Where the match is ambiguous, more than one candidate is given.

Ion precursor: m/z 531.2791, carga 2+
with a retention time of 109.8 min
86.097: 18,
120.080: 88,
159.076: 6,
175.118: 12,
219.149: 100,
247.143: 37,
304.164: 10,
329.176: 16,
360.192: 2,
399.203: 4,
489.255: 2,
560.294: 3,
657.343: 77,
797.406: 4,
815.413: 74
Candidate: FVGTPAGAWR (secure, 99%)
Calculated monoisotopic mass: 1060.5454 Da
Mass error: -1.7 ppm
Share of listed intensity explained: 96%
Bond coverage: 6 of 9
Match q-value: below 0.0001
Protein's organism: Pseudomonas putida
Measured neutral mass: 1060.544 Da
Order taken from the database: F1-V2, G7-W9
Ion assignments: 219.149 (a2), 120.080 (immonium F), 657.343 (y6), 815.413 (y8), 247.143 (b2), 329.176 (y6^2+), 175.118 (y1), 304.164 (b3), 159.076 (internal GT), 399.203 (y8-H2O^2+), 797.406 (y8-H2O), 560.294 (y5), 489.255 (y4)

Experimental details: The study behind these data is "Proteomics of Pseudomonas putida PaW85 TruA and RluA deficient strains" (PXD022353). Source organism: Pseudomonas putida KT2440. The study asks how loss of the tRNA pseudouridine synthases TruA or RluA changes the proteome of Pseudomonas putida, in relation to an elevated mutation frequency. Wild-type, truA deletion and rluA deletion strains were grown in three independent cultures each to mid-log phase and compared by label-free whole-cell proteomics. Conditions of this sample: strain: PaW85 (KT2440 isogenic); material: whole cells; genotype: rluA deletion; medium: M9 glucose + casamino acids; time: mid-log phase. The sample was digested using trypsin. Run on LTQ Orbitrap XL.